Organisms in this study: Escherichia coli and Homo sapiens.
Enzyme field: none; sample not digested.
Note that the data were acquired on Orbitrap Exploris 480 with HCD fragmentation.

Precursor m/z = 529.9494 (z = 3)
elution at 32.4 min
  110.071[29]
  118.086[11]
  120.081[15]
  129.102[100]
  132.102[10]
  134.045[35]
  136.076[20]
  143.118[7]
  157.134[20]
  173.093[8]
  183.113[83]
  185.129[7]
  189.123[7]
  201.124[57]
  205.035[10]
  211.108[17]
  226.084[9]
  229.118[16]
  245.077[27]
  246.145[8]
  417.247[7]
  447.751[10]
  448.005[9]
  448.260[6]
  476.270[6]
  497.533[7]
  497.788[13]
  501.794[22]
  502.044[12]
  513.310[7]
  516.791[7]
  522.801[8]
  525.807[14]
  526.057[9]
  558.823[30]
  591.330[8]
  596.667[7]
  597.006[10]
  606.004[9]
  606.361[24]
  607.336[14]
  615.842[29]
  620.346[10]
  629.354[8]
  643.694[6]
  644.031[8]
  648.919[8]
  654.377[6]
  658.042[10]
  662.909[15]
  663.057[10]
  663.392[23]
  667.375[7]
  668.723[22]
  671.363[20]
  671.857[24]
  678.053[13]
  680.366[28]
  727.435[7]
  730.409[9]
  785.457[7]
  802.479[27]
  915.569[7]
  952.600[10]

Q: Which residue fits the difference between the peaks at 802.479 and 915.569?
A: Subtraction gives 113.090, which matches the residue mass of leucine or isoleucine (L/I) (113.084).

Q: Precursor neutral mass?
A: The m/z less the proton mass (1.00728), all multiplied by 3, is 1586.826 Da.

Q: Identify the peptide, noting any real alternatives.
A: EVENGGSLGSKKGVNL
P(correct): 99%

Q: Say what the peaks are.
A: 132.102 [y1 +L], 246.145 [y2 +N], 802.479 [y8], 915.569 [y9 +L], 558.823 [y12 2+ +GGS], 615.842 [y13 2+ +N], 680.366 [y14 2+ +E], 229.118 [b2 +EV], 671.857 [b14 2+], 785.457 [y8-NH3], 607.336 [y13-NH3 2+], 671.363 [y14-H2O 2+], 211.108 [b2-H2O], 201.124 [a2]

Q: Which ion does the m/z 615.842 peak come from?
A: That peak, m/z 615.842, is y13 2+: the last 13 residues (NGGSLGSKKGVNL), charge 2+.